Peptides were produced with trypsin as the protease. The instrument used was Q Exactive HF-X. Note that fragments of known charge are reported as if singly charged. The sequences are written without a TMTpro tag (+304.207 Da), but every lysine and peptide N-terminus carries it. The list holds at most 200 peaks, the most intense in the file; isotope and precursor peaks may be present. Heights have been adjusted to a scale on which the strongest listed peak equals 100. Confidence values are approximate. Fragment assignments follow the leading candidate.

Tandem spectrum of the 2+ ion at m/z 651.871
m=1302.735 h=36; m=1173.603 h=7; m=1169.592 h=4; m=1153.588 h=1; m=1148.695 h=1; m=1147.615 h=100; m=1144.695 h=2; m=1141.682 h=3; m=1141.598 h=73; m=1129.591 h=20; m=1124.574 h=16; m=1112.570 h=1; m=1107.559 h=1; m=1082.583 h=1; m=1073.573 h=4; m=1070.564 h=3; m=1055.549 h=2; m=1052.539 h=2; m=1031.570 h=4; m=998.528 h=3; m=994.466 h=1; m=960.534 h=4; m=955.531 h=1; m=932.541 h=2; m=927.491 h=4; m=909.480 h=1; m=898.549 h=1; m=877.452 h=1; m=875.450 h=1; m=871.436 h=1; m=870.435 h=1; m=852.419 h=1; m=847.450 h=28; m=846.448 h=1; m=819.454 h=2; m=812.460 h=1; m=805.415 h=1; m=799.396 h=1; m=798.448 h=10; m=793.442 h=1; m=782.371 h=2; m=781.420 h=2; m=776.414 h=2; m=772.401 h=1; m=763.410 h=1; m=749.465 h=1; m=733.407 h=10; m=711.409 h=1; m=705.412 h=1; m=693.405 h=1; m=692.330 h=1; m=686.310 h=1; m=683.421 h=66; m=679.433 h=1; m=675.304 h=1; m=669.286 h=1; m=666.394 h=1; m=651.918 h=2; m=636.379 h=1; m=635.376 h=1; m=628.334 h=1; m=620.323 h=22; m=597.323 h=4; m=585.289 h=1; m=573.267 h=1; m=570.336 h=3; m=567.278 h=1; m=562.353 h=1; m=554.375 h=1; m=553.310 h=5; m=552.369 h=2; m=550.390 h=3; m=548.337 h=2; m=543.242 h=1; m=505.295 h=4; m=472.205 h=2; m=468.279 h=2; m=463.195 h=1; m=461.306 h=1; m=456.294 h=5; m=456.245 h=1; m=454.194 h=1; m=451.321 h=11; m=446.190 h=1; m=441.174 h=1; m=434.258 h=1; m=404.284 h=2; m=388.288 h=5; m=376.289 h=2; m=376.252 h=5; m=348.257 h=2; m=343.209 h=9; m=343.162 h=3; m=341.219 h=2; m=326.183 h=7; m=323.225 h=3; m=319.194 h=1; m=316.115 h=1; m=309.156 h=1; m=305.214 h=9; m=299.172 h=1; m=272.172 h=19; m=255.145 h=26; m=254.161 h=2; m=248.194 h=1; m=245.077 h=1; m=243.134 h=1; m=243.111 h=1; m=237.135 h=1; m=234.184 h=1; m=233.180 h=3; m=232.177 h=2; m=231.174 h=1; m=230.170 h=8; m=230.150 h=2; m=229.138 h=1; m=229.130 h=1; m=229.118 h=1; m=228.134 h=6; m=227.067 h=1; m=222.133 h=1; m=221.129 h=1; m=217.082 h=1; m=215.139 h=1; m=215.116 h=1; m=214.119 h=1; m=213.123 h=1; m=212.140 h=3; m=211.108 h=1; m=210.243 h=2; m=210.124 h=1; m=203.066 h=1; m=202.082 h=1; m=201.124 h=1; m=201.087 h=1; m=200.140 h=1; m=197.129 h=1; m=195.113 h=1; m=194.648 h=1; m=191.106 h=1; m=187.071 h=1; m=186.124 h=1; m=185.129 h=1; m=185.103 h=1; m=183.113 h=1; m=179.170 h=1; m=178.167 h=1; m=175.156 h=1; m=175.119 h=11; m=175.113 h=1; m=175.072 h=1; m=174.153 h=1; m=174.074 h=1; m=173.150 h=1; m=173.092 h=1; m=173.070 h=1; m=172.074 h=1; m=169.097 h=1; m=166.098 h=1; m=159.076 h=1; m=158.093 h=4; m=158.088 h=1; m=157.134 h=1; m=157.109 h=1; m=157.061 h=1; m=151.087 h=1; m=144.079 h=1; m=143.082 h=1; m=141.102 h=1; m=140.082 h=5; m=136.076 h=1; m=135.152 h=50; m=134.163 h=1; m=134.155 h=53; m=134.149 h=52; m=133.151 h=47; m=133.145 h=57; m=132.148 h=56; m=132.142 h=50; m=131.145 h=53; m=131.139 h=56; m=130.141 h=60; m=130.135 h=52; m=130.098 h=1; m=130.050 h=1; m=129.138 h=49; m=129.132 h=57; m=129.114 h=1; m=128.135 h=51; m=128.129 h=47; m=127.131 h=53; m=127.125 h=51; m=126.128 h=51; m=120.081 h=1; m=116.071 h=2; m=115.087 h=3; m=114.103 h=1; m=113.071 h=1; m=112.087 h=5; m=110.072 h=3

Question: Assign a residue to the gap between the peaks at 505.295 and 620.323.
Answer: The two peaks differ by 115.028; this matches aspartate (D), residue mass 115.027.

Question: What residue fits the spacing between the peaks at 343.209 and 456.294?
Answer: The spacing comes out at 113.085. That corresponds to leucine or isoleucine (L/I), residue mass 113.084.

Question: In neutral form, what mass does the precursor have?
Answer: 1301.727 Da [(m/z − 1.00728) × 2].

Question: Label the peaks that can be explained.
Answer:
175.119: y1 +R
272.172: y2 +P
343.209: y3 +A
456.294: y4 +I
570.336: y5 +N
683.421: y6 +L
798.448: y7 +D
927.491: y8 +E
376.252: b1 +A
505.295: b2 +E
620.323: b3 +D
733.407: b4 +L
847.450: b5 +N
960.534: b6 +I
1031.570: b7 +A
157.109: y1-H2O
158.093: y1-NH3
254.161: y2-H2O
255.145: y2-NH3
326.183: y3-NH3
553.310: y5-NH3
666.394: y6-NH3
781.420: y7-NH3
909.480: y8-H2O
348.257: a1
705.412: a4
819.454: a5
932.541: a6
1302.735: prec
299.172: int(NIA)
341.219: int(LNI)
343.162: int(DLN)
456.245: int(DLNI)
472.205: int(EDLN)
112.087: immonium R-NH3
129.114: immonium R
305.214: cleaved tag
126.128: reporter
127.125: reporter
127.131: reporter
128.129: reporter
128.135: reporter
129.132: reporter
129.138: reporter
130.135: reporter
130.141: reporter
131.139: reporter
131.145: reporter
132.142: reporter
132.148: reporter
133.145: reporter
133.151: reporter
134.149: reporter
134.155: reporter
135.152: reporter

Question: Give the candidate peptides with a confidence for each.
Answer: AEDLNIAPR
Assignment confidence: 0.99

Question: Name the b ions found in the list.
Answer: b1, b2, b3, b4, b5, b6 and b7.

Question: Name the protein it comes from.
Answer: 2-aminoethanethiol dioxygenase (ADO, Q96SZ5), residues 63 to 71.

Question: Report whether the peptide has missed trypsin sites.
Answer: No, none.